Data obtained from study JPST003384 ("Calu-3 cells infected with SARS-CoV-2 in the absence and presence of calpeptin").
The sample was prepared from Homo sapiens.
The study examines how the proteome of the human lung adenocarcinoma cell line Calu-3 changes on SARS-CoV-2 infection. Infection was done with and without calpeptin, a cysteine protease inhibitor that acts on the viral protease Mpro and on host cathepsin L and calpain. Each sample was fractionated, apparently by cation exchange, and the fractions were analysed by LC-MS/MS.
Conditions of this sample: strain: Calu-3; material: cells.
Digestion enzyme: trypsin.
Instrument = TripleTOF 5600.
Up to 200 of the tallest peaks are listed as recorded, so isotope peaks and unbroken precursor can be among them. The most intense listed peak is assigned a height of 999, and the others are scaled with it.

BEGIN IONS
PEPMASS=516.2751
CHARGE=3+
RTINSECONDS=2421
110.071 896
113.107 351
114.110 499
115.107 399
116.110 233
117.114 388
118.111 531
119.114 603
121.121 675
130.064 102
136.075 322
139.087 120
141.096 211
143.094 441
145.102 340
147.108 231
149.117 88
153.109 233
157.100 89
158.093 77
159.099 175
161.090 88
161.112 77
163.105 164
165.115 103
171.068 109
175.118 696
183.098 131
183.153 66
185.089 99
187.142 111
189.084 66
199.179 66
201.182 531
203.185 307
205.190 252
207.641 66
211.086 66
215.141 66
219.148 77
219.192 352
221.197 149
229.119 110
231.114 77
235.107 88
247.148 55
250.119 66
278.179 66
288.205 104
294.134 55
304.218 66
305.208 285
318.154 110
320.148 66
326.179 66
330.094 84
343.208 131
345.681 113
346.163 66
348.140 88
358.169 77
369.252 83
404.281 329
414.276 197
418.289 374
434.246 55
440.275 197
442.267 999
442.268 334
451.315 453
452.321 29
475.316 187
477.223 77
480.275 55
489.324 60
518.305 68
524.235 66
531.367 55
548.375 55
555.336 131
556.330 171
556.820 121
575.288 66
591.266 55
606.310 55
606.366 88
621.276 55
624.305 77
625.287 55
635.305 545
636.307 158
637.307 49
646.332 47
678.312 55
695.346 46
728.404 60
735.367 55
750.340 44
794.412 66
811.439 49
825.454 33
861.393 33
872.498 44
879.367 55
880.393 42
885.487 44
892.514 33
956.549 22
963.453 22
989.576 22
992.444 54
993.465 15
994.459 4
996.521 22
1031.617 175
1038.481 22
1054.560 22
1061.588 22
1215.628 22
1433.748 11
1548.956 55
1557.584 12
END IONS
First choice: (+304.21)-HIIEDPC(+45.99)TLR (prob. 99%)
Mods: an iTRAQ 8-plex tag on the N-terminus and methylthio (MMTS) blocking on C7
Elemental formula: C59[13C]7H111N18[15N]O19S2
Cleavages seen: 7 of 9
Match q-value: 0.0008
From protein: E3 ubiquitin-protein ligase HUWE1 (HUWE1, Q7Z6Z7)
Order not shown by the fragments: P6-T8
Fragment annotation:
H immonium 110.071
reporter ion 113.107
reporter ion 114.110
reporter ion 115.107
reporter ion 116.110
reporter ion 117.114
reporter ion 118.111
reporter ion 119.114
reporter ion 121.121
y1-NH3 158.093
y1 175.118
b2 2+ 278.179
y2 288.205
y5 2+ 318.154
a1 414.276
b1 442.268
y5 635.305
y5 isotope 636.307
y5 2nd isotope 637.307
y6 750.340
y7 879.367
y8 992.444